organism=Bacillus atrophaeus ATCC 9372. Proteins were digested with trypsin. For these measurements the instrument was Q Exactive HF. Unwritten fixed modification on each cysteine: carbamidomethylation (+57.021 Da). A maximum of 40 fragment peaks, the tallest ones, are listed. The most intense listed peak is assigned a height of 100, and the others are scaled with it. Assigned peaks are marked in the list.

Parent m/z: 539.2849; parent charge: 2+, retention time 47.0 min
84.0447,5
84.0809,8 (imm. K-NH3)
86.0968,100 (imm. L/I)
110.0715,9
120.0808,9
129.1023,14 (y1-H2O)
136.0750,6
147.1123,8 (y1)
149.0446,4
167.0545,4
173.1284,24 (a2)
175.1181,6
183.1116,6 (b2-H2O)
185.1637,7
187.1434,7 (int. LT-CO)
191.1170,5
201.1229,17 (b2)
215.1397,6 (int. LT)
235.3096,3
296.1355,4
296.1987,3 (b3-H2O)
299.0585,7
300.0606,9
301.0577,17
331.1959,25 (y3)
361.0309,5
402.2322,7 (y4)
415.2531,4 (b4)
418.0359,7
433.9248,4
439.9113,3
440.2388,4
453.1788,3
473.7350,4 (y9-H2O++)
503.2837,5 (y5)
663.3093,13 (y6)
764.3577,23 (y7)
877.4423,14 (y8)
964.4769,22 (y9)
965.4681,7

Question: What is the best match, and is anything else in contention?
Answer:
  ISLTCTAPSK (99%)

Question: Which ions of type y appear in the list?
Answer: y1, y3, y4, y5, y6, y7, y8 and y9.